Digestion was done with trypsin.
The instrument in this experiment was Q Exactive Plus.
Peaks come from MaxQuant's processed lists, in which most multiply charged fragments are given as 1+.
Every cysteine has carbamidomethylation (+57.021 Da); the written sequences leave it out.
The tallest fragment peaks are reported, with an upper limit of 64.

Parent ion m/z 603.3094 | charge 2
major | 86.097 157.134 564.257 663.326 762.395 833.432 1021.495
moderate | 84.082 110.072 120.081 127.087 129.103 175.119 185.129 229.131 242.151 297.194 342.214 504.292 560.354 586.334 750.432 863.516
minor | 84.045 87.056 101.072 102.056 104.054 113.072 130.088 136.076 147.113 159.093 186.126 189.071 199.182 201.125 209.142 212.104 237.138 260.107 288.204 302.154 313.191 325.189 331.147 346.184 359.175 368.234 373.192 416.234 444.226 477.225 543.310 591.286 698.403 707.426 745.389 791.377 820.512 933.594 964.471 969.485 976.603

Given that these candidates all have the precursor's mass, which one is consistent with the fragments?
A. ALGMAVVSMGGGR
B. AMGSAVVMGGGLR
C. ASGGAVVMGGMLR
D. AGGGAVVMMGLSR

The peptide is ALGMAVVSMGGGR (A). For the b and y ions, the match counts are 13 for A, 3 for B, 2 for C and 1 for D.

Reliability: 0.99
Annotated peaks: imm(L/I) at 86.097; imm(M) at 104.054; a2 at 157.134; y1 at 175.119; b2 at 185.129; internal-GM at 189.071; b3 at 242.151; internal-GMA at 260.107; internal-LGM at 302.154; y4 at 346.184; internal-GMAV at 359.175; b4 at 373.192; a5 at 416.234; b5 at 444.226; y5 at 477.225; y6 at 564.257; y7 at 663.326; y8 at 762.395; y9 at 833.432; y10 at 964.471; y11 at 1021.495